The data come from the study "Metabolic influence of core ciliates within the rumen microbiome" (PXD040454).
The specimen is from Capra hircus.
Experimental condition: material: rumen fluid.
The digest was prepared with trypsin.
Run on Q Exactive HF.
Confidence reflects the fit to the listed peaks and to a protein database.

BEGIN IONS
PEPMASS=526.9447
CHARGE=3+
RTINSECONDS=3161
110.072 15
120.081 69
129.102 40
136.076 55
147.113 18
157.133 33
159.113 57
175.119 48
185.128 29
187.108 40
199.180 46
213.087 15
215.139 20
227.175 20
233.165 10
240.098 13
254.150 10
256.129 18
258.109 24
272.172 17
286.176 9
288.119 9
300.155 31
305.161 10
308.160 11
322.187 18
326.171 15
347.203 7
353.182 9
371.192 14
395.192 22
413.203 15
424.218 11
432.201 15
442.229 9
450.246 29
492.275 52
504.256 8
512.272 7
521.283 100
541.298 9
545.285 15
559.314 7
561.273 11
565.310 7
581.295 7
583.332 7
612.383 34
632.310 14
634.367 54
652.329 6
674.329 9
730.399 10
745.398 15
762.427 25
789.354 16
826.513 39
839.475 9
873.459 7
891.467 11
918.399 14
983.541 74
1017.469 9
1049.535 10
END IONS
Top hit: ETISVSAEQLAQFR
Estimated probability: 99%
Mods: none
Chemical formula: C68H111N19O24
Theoretical neutral mass: 1577.8049 Da
Intensity explained: 35%
Bond coverage: 8 of 13
Neutral mass: 1577.812 Da
Order not shown by the fragments: E1-V5, S6-A7
Matched peaks:
120.081  immonium F
175.119  y1
213.087  b2-H2O
288.119  int. SAE
305.161  y2-NH3
322.187  y2
326.171  b3-H2O
353.182  int. EQL-H2O
371.192  int. EQL
413.203  b4-H2O
442.229  int. AEQL
450.246  y3
504.256  y4-NH3
512.272  b5-H2O
521.283  y4
634.367  y5
745.398  y6-NH3
762.427  y6
873.459  y7-H2O
891.467  y7
1049.535  y9